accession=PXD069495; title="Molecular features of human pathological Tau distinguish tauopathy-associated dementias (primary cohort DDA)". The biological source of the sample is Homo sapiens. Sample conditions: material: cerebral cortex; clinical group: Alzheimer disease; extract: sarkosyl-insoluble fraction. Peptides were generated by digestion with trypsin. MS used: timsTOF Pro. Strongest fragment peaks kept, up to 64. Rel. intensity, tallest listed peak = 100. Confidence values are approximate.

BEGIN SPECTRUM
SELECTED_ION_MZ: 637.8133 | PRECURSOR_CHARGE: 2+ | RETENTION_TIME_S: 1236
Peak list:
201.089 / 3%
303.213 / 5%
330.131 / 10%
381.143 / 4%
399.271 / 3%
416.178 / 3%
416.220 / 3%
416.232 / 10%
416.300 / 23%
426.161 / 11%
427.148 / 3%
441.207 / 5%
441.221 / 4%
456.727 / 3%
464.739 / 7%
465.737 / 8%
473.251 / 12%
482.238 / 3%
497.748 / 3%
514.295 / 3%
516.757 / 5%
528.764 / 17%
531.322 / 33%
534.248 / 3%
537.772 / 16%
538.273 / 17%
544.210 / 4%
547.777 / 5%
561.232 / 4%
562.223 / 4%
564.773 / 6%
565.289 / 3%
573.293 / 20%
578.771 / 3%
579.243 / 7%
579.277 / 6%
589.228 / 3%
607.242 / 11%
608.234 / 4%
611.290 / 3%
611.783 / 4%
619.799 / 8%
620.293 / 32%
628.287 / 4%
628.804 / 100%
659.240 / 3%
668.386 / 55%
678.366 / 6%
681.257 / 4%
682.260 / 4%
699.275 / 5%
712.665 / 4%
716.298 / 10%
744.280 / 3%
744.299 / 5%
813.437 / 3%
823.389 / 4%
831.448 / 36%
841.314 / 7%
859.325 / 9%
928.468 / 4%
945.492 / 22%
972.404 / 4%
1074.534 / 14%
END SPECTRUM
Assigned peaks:
ion	m/z
y2 +KR	303.213
y3 +I	416.300
y4 +D	531.322
y5 +H	668.386
y6 +Y	831.448
y6²⁺	416.232
y7 +N	945.492
y7²⁺	473.251
y8 +E	1074.534
y8²⁺	537.772
y9²⁺ +A	573.293
b2 +EA	201.089
b3 +E	330.131
b5 +NY	607.242
b6 +H	744.299
b7 +D	859.325
b8 +I	972.404
y3-NH3	399.271
y4-NH3	514.295
y6-H2O	813.437
y7-NH3	928.468
y7-NH3²⁺	464.739
y8-H2O²⁺	528.764
y9-NH3²⁺	564.773
b4-H2O	426.161
b4-NH3	427.148
b5-H2O	589.228
b7-H2O	841.314
a5	579.243
a6	716.298
p-H2O²⁺	628.804
y8²⁺ M+1	538.273
Possible sequences: {"EAENYHDIKR": "secure"}
Mods: none; Calculated monoisotopic mass: 1273.6051 Da; Mass error: +5.4 ppm; Matched intensity: 75%; Cleavages seen: 8 of 9; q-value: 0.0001; Source protein: Spectrin beta chain, non-erythrocytic 1 (SPTBN1, Q01082); Taxon: Homo sapiens; Measured neutral mass: 1273.612 Da; Order taken from the database: K9-R10